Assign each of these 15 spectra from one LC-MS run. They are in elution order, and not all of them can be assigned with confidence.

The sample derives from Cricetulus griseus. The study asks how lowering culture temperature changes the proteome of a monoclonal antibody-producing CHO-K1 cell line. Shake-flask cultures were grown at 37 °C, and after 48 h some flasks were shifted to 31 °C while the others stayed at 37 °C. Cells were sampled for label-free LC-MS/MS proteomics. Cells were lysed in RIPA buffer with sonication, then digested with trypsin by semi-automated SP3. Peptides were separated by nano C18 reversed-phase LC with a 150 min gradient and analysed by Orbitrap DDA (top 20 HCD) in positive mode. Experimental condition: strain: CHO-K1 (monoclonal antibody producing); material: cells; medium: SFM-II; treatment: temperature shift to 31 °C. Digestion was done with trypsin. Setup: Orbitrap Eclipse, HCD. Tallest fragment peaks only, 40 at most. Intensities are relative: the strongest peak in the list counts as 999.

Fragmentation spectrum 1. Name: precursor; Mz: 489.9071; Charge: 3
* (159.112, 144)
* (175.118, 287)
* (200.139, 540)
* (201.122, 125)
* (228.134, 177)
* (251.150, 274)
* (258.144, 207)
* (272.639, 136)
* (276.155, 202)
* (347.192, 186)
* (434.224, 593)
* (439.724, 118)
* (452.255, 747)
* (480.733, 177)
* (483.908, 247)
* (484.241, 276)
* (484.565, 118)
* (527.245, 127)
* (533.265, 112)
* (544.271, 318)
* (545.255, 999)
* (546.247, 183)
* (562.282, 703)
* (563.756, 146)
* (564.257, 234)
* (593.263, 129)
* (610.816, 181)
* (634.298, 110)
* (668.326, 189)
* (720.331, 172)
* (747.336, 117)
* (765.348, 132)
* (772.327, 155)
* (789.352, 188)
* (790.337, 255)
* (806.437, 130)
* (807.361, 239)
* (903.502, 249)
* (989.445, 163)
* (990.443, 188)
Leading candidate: no reliable match
Precursor neutral mass: 1466.699 Da

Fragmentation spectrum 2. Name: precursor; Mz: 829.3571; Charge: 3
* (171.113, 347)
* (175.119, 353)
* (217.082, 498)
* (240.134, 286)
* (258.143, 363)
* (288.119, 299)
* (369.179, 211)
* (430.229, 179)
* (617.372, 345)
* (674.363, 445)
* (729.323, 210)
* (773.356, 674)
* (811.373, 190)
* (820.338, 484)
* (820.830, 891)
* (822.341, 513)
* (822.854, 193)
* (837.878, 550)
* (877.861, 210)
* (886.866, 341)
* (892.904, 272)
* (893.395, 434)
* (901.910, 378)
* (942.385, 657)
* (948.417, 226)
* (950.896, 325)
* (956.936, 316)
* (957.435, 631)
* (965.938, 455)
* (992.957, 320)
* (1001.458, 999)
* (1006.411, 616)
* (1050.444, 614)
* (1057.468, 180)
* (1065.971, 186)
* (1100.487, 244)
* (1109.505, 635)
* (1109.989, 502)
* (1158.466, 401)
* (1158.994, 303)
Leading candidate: GLSEAQQEGEAEEGATS[Phospho]DGEKKR
Assignment confidence: 75%
Runners-up: GLSEAQQEGEAEEGAT[Phospho]SDGEKKR (prob. 15%)
Precursor neutral mass: 2485.049 Da
Marked peaks, assuming the first:
171.113	b2
175.119	y1
217.082	int(SE)
240.134	b3-H2O
258.143	b3
288.119	int(SEA)
369.179	b4-H2O
617.372	y5
729.323	y13²⁺
773.356	y15-H3PO4²⁺
822.341	y15²⁺
837.878	y16-H3PO4²⁺
877.861	y16-H2O²⁺
886.866	y16²⁺
901.910	y17-H3PO4²⁺
942.385	y17-NH3²⁺
950.896	y17²⁺
965.938	y18-H3PO4²⁺
1001.458	y19-H3PO4²⁺
1006.411	y18-NH3²⁺
1050.444	y19²⁺
1065.971	y20-H3PO4²⁺
1100.487	b11
1109.505	y21-H3PO4²⁺
1158.466	y21²⁺

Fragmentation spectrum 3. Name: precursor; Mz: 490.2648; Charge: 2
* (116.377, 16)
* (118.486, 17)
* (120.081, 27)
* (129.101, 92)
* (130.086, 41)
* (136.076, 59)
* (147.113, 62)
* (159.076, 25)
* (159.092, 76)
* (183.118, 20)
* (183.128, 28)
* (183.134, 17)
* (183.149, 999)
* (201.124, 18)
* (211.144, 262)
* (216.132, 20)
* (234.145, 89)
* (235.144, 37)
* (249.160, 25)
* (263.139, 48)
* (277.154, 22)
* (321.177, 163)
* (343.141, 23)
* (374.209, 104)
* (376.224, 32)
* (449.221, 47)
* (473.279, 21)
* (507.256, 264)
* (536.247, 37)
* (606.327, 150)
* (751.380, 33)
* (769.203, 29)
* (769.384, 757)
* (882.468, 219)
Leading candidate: PIYVWSSK
Assignment confidence: 99%
Mass error: -2.5 ppm
Explained intensity: 94%
Precursor neutral mass: 978.515 Da
Marked peaks:
129.101	y1-H2O
130.086	y1-NH3
136.076	Y immonium
147.113	y1
159.092	W immonium
183.149	a2
211.144	b2
216.132	y2-H2O
234.145	y2
235.144	int(YV-CO)
249.160	int(IY-CO)
263.139	int(YV)
277.154	int(IY)
321.177	y3
374.209	b3
376.224	int(IYV)
449.221	int(YVW)
473.279	b4
507.256	y4
536.247	int(YVWS)
606.327	y5
751.380	y6-H2O
769.384	y6
882.468	y7

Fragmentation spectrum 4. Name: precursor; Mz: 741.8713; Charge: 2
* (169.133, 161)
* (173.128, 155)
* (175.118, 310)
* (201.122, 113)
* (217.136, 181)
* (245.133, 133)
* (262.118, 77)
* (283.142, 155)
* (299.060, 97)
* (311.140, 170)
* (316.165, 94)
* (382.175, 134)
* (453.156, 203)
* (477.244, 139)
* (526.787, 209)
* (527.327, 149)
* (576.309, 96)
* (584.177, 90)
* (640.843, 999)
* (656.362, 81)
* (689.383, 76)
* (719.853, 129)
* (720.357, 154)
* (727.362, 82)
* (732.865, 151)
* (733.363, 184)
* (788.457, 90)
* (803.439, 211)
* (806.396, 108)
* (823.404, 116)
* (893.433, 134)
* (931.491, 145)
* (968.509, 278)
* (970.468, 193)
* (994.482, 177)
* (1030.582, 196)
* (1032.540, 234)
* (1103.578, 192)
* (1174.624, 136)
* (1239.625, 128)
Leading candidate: SDIDEIVLVGGSTR, carrying a sodium ion in place of a proton (+21.982 Da) at an undetermined site
Assignment confidence: 40%
Precursor neutral mass: 1481.728 Da
Marked peaks:
175.118	y1
453.156	b4
477.244	y5
576.309	y6
689.383	y7
732.865	precursor-H2O²⁺
733.363	precursor-NH3²⁺
788.457	y8
1030.582	y10

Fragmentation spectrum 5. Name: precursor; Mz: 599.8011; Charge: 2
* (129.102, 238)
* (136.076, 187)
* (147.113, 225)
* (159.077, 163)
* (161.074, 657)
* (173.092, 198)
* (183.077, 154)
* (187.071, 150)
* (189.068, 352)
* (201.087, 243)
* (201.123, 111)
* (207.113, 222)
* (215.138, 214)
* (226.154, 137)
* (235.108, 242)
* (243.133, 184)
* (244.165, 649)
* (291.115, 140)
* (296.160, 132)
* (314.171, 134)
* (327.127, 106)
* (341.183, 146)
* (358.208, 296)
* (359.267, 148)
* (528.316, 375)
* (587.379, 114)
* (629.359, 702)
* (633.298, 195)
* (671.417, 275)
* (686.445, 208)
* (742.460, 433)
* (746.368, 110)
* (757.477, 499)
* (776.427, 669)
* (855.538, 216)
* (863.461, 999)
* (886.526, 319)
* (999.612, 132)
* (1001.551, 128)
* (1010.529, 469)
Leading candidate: GMFSFTGLNPK
Assignment confidence: 99%
Mass error: +2.0 ppm
Explained intensity: 58%
Precursor neutral mass: 1197.588 Da
Marked peaks:
129.102	y1-H2O
147.113	y1
159.077	int(TG)
161.074	a2
189.068	b2
207.113	int(FS-CO)
226.154	y2-H2O
235.108	int(FS)
244.165	y2
341.183	y3-NH3
358.208	y3
528.316	y5
629.359	y6
776.427	y7
863.461	y8
1010.529	y9

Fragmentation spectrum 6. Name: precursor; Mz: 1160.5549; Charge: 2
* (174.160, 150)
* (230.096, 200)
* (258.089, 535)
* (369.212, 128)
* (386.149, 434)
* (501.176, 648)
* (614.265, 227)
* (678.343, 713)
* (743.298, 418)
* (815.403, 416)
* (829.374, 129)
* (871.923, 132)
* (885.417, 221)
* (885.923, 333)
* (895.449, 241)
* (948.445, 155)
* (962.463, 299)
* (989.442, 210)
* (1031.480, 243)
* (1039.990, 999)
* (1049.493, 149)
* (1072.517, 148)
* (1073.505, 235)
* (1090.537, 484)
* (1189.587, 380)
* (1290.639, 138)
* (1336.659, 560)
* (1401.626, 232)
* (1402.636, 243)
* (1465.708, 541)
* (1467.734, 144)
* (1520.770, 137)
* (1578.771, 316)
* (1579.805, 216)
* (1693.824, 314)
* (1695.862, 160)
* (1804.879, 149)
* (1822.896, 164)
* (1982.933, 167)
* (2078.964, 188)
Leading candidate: AGLPC[Carbamidomethyl]QDLEFVQFHPTGIYGA
Assignment confidence: 99%
Mass error: -1.8 ppm
Explained intensity: 70%
Precursor neutral mass: 2319.095 Da
Marked peaks:
230.096	int(PC[Carbamidomethyl]-CO)
258.089	int(PC[Carbamidomethyl])
369.212	int(PTGI)
386.149	int(PC[Carbamidomethyl]Q)
501.176	int(PC[Carbamidomethyl]QD)
678.343	y7
743.298	int(PC[Carbamidomethyl]QDLE)
815.403	y8
962.463	y9
1031.480	y18-NH3²⁺
1039.990	y18²⁺
1072.517	y10-H2O
1073.505	y10-NH3
1090.537	y10
1189.587	y11
1336.659	y12
1465.708	y13
1578.771	y14
1693.824	y15
1804.879	y16-NH3
2078.964	y18

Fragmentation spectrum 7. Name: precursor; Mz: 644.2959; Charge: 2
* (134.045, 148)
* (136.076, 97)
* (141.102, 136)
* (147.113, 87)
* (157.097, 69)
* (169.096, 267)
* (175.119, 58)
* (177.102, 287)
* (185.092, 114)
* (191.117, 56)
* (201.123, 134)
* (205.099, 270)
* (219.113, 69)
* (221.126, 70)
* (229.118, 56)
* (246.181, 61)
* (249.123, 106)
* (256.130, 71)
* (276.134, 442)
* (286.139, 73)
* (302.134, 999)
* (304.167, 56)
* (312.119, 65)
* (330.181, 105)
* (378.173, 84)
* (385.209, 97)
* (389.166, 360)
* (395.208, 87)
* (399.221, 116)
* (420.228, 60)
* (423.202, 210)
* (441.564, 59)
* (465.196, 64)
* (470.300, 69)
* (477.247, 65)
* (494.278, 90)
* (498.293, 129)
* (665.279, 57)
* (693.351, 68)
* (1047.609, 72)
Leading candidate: GFAFVTFESPAD
Assignment confidence: 99%
Mass error: -3.6 ppm
Explained intensity: 72%
Precursor neutral mass: 1286.577 Da
Marked peaks:
134.045	y1
141.102	int(PA-CO)
157.097	int(SP-CO)
169.096	int(PA)
177.102	a2
185.092	int(SP)
191.117	int(FA-CO)
201.123	int(VT)
205.099	b2
219.113	int(FA)
221.126	int(TF-CO)
249.123	int(TF)
256.130	int(SPA)
276.134	b3
302.134	y3
389.166	y4
395.208	a4
423.202	b4
465.196	int(TFES)
665.279	y6

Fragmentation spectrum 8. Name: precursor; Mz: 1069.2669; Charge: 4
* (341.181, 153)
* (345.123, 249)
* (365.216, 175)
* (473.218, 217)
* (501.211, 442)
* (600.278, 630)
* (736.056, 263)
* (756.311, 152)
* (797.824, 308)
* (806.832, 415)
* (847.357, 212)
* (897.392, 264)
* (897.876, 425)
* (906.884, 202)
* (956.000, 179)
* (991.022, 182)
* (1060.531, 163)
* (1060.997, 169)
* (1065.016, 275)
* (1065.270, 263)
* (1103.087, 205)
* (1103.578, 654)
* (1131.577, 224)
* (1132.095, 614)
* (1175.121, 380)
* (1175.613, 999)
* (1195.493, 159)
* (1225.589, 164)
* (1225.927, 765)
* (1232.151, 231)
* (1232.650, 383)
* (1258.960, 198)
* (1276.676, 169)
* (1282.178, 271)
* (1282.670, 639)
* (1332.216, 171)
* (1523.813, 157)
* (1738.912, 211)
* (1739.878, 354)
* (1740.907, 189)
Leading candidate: C[Carbamidomethyl]PSGVVPAC[Carbamidomethyl]HNSEDTVTISGPQAAVSEFVEQLKQ[Deamidated]EGVFAK
Assignment confidence: 35%
Runners-up: C[Carbamidomethyl]PSGVVPAC[Carbamidomethyl]HNSEDTVTISGPQAAVSEFVEQ[Deamidated]LKQEGVFAK (prob. 30%)
Precursor neutral mass: 4273.038 Da
Marked peaks, assuming the first:
341.181	int(PSGV)
345.123	b3
365.216	y3
473.218	a5
501.211	b5
600.278	b6
736.056	y20³⁺
797.824	b15-NH3²⁺
847.357	b16-NH3²⁺
897.392	b17-H2O²⁺
897.876	b17-NH3²⁺
991.022	y18²⁺
1065.016	precursor-NH3⁴⁺
1065.270	precursor-NH3⁴⁺ M+1
1103.578	y20²⁺
1132.095	y21²⁺
1175.613	y22²⁺
1225.589	y34³⁺
1232.151	y23²⁺
1232.650	y23²⁺ M+1
1282.670	y24²⁺
1332.216	y25²⁺
1523.813	y13
1739.878	y15

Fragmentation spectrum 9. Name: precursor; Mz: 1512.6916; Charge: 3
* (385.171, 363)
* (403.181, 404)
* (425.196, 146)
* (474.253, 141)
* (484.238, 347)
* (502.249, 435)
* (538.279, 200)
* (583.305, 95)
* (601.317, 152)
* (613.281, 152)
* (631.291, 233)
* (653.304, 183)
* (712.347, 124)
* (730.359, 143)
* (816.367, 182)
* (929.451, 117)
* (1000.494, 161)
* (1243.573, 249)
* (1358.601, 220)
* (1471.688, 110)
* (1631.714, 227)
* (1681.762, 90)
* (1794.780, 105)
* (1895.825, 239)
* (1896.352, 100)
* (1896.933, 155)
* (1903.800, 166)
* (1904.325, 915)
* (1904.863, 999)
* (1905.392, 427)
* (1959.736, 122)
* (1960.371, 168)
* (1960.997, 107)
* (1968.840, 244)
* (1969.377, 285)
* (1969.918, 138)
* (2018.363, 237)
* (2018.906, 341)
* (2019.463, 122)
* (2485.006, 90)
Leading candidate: unassigned
Precursor neutral mass: 4535.053 Da

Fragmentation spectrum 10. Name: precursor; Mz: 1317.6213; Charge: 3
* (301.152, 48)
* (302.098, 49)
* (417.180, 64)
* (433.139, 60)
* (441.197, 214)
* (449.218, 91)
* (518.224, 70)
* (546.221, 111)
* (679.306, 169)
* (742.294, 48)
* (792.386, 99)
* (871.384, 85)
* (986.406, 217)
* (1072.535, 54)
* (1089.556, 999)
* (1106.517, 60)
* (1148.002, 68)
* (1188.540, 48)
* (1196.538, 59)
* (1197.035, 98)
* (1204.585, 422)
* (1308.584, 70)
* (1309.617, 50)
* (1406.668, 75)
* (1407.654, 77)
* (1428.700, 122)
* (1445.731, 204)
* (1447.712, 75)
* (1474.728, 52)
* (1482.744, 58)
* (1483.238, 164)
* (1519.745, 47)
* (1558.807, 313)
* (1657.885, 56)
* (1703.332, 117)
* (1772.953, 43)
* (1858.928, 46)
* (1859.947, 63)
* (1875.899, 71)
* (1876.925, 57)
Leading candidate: LMGDEPDLDPDINKDFFESN[Deamidated]VLQLDPSLLTENGMK
Assignment confidence: 40%
Runners-up: LMGDEPDLDPDIN[Deamidated]KDFFESNVLQLDPSLLTENGMK (prob. 35%); LMGDEPDLDPDINKDFFESNVLQLDPSLLTENGMK selected as M+1 (prob. 5%)
Precursor neutral mass: 3949.842 Da
Marked peaks, assuming the first:
302.098	int(GDE)
417.180	b4
433.139	int(MGDE)
441.197	int(PDLD)
449.218	y4
518.224	a5
546.221	b5
679.306	y6
792.386	y7
871.384	b8
986.406	b9
1072.535	y10-NH3
1089.556	y10
1197.035	b21²⁺
1204.585	y11
1308.584	b23-H2O²⁺
1428.700	y13-NH3
1445.731	y13
1474.728	y26-NH3²⁺
1483.238	y26²⁺
1558.807	y14
1657.885	y15
1703.332	y30²⁺
1859.947	y17

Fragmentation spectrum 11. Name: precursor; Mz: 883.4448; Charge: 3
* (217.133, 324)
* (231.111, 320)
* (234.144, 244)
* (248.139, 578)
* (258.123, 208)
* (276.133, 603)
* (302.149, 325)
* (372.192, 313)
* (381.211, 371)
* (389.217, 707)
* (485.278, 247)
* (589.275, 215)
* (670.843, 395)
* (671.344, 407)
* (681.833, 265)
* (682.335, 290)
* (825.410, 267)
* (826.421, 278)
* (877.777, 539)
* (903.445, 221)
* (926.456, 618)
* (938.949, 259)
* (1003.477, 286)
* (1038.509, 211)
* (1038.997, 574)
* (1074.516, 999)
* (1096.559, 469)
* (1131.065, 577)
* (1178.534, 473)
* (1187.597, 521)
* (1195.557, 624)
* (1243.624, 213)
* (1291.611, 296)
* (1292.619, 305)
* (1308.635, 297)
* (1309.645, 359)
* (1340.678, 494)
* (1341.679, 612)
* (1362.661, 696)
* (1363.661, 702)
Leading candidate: QFLLAAEAVDDIPFGITSNSGVFSK plus a sodium ion in place of a proton (+21.982 Da), site not determined
Assignment confidence: 40%
Precursor neutral mass: 2647.313 Da
Marked peaks:
234.144	y2
248.139	a2
258.123	b2-H2O
276.133	b2
302.149	int(PFG)
372.192	b3-NH3
381.211	y3
389.217	b3
485.278	b4-NH3
670.843	y13²⁺
671.344	y13²⁺ M+1
825.410	y8
926.456	y9
1096.559	y11
1178.534	b11-NH3
1195.557	b11
1243.624	y12
1291.611	b12-NH3
1292.619	b12-NH3 M+1
1308.635	b12
1309.645	b12 M+1
1340.678	y13
1341.679	y13 M+1

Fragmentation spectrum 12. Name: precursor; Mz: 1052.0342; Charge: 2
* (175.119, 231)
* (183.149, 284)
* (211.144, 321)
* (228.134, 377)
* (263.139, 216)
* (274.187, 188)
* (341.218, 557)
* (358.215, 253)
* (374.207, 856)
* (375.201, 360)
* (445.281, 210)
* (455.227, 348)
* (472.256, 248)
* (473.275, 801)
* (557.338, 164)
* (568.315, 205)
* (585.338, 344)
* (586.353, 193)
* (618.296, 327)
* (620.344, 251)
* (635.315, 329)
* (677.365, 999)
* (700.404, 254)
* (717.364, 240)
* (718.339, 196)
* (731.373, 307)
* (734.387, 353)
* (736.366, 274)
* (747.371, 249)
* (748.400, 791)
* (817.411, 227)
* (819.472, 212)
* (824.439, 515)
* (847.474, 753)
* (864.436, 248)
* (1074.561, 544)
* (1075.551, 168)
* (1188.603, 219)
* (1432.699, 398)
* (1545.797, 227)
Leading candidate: TDVNKIEEFLEEVLCPPK
Assignment confidence: 50%
Runners-up: SFLGPSAGQEATRAVNRGER (prob. 15%)
Precursor neutral mass: 2102.054 Da
Marked peaks, assuming the first:
341.218	y3
1432.699	y12
1545.797	y13

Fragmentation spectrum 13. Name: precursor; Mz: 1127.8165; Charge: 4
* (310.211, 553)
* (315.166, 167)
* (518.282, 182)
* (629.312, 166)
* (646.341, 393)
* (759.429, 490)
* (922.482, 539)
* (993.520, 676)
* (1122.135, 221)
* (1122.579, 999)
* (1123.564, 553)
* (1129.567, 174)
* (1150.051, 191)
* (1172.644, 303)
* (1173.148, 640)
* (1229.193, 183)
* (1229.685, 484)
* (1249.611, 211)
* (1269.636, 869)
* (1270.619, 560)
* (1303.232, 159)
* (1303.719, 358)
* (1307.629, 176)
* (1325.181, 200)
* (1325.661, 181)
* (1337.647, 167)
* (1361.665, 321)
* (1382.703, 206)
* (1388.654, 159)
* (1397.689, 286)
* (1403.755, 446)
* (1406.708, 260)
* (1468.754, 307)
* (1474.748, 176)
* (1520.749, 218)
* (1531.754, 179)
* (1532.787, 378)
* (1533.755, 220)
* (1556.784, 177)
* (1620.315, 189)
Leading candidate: LTIVDTVGFGDQIN[Deamidated]KDDSYKPIVEYIDAQFEAYLQEELK
Assignment confidence: 55%
Runners-up: LTIVDTVGFGDQ[Deamidated]INKDDSYKPIVEYIDAQFEAYLQEELK (prob. 20%)
Precursor neutral mass: 4507.237 Da
Marked peaks, assuming the first:
310.211	b3-H2O
315.166	y5-NH3²⁺
518.282	y4
629.312	y5-NH3
646.341	y5
759.429	y6
922.482	y7
993.520	y8
1122.579	y9
1123.564	precursor-NH3⁴⁺
1129.567	b30³⁺
1269.636	y10
1325.181	b24²⁺
1397.689	y11
1406.708	b25²⁺
1468.754	y12
1474.748	b14
1520.749	b27²⁺
1620.315	b29²⁺

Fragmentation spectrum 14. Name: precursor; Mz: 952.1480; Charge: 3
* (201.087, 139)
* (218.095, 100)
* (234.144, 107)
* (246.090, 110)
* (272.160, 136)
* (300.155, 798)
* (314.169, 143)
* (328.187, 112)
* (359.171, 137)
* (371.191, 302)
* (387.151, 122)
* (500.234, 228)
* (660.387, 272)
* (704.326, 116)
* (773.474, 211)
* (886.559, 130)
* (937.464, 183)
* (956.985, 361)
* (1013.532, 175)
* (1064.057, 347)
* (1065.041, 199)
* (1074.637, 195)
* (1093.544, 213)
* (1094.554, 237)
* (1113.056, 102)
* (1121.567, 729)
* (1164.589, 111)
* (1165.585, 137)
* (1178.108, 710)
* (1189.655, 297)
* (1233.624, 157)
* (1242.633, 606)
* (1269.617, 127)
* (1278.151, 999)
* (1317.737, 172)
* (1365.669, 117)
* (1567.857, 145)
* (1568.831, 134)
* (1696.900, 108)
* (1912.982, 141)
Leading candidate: DAIAELDTLSEESYKDSTLIMQLLR
Assignment confidence: 99%
Mass error: -3.4 ppm
Explained intensity: 78%
Precursor neutral mass: 2853.422 Da
Marked peaks:
201.087	int(AE)
272.160	a3
300.155	b3
314.169	int(IAE)
371.191	b4
500.234	b5
660.387	y5
773.474	y6
886.559	y7
956.985	y16²⁺
1013.532	y17²⁺
1064.057	y18²⁺
1074.637	y9
1113.056	y19-NH3²⁺
1121.567	y19²⁺
1178.108	y20²⁺
1189.655	y10
1233.624	y21-H2O²⁺
1242.633	y21²⁺
1269.617	y22-NH3²⁺
1278.151	y22²⁺
1317.737	y11
1567.857	y13
1696.900	y14
1912.982	y16

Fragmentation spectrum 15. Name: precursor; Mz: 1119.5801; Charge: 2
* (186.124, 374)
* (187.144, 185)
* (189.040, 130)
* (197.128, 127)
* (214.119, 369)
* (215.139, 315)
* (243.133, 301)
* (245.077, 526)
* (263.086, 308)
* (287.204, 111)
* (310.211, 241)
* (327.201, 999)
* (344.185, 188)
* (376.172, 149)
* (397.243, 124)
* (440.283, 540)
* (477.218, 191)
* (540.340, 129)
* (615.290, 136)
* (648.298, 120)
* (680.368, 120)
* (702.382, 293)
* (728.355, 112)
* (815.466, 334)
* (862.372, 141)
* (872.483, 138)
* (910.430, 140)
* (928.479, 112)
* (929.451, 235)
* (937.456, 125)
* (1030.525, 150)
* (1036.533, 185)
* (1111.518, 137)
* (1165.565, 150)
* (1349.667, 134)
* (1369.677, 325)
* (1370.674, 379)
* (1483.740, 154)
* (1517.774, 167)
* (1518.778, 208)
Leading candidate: NVLIFDLGGGTFDVSILTIED
Assignment confidence: 99%
Mass error: -0.5 ppm
Explained intensity: 61%
Precursor neutral mass: 2237.146 Da
Marked peaks:
186.124	a2
187.144	int(LT-CO)
197.128	int(LT-H2O)
214.119	b2
215.139	int(LT)
243.133	int(IE)
245.077	y2-H2O
263.086	y2
327.201	b3
376.172	y3
440.283	b4
477.218	y4
702.382	b6
815.466	b7
872.483	b8
1349.667	b13
1517.774	b15-H2O
1518.778	y15-H2O